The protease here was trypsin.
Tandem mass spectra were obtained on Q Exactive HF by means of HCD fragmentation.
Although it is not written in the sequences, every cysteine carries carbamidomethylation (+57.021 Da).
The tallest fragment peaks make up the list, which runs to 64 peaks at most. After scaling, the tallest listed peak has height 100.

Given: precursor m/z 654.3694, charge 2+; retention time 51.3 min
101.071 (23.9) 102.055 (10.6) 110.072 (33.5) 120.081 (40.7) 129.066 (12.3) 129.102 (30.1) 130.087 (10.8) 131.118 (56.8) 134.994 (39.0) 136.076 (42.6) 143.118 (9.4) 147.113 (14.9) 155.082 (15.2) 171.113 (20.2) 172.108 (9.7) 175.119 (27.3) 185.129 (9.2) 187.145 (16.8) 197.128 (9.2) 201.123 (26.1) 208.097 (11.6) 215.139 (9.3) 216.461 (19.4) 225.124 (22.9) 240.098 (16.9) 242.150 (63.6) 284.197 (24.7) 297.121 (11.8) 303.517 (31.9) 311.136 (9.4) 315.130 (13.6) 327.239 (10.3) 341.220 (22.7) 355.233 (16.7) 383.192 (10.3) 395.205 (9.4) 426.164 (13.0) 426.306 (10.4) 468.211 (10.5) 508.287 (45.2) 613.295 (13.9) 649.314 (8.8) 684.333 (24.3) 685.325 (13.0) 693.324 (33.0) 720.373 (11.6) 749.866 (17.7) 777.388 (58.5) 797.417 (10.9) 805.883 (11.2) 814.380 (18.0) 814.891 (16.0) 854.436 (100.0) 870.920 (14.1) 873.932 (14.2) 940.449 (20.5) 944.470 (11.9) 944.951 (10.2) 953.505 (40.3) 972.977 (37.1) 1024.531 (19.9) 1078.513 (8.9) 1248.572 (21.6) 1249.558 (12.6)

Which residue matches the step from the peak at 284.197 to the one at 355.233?
The residue mass of alanine (A) is 71.037, which matches the gap of 71.036.

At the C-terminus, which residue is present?
R, that is, arginine.

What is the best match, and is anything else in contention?
LGLAVGLATSSYR
Confidence: firm

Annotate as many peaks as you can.
175.119 y1 | 613.295 y5 | 684.333 y6 | 797.417 y7 | 854.436 y8 | 953.505 y9 | 171.113 b2 | 284.197 b3 | 355.233 b4 | 143.118 a2 | 327.239 a4 | 242.150 int GLA | 341.220 int GLAV | 136.076 Imm-Y

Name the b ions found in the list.
b2, b3 and b4.

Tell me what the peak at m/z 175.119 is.
It is y1 at m/z 175.119: the last residue (R), charge 1+.

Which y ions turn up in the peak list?
y1, y5, y6, y7, y8 and y9.

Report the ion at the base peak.
That's y8 at m/z 854.436, in other words the last 8 residues (GLATSSYR), charge 1+.